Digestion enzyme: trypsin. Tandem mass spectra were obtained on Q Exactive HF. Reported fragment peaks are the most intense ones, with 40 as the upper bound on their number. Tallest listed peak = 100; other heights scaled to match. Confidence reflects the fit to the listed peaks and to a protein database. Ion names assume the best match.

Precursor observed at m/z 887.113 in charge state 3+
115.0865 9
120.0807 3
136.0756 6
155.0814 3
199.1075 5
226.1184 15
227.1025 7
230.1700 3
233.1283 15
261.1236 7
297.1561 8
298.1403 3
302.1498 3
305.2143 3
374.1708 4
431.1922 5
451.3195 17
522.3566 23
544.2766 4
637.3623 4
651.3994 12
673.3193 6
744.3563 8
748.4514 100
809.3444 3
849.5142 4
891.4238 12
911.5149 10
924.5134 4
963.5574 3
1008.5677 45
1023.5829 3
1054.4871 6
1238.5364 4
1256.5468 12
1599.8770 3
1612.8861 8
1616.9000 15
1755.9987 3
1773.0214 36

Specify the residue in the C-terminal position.
The residue is lysine (K).

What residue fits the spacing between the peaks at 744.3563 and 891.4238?
The residue matching the gap of 147.0675 is phenylalanine (F), residue mass 147.0684.

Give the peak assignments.
451.3195 is y1; 522.3566 is y2; 651.3994 is y3; 748.4514 is y4; 911.5149 is y5; 1008.5677 is y6; 155.0814 is b2; 302.1498 is b3; 431.1922 is b4; 544.2766 is b5; 673.3193 is b6; 744.3563 is b7; 891.4238 is b8; 1054.4871 is b9; 1256.5468 is b11; 1238.5364 is b11-H2O; 199.1075 is internal PE-CO; 226.1184 is internal PQ; 227.1025 is internal PE; 233.1283 is internal PY-CO; 261.1236 is internal PY; 297.1561 is internal PQA; 298.1403 is internal PEA; 374.1708 is internal PFE; 120.0807 is immonium F; 136.0756 is immonium Y; 305.2143 is whole tag

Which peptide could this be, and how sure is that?
GPFELEAFYSDPQAVPYPEAK[+304.2071] 99%